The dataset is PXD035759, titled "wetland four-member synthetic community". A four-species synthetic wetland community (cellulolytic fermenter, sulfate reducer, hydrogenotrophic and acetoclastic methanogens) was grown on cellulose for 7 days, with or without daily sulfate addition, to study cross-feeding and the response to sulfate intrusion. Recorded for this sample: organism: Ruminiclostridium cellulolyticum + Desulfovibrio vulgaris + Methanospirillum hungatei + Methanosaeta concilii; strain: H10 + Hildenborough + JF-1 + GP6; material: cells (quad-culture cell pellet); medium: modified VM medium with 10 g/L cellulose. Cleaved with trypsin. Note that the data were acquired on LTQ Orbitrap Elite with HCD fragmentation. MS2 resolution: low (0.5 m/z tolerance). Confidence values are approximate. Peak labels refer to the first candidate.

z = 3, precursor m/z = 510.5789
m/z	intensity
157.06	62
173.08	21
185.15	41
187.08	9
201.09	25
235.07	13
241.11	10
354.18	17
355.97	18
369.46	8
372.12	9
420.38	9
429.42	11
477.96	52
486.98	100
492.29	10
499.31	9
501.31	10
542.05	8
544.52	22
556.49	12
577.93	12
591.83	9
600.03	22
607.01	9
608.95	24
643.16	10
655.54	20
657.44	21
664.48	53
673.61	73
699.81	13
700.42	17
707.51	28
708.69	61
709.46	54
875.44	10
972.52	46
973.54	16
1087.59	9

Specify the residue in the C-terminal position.
D, that is, aspartate.

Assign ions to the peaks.
235.07 y2
372.12 y3
875.44 y7
972.52 y8
486.98 y8(2+)
1087.59 y9
544.52 y9(2+)
608.95 y10(2+)
673.61 y11(2+)
708.69 y12(2+)
185.15 b2
354.18 y3-H2O
429.42 y7-H2O(2+)
477.96 y8-H2O(2+)
600.03 y10-H2O(2+)
664.48 y11-H2O(2+)
699.81 y12-H2O(2+)
157.06 a2
973.54 y8 13C

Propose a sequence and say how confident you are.
LAEEDPTFRVHTD
Estimated confidence: 99%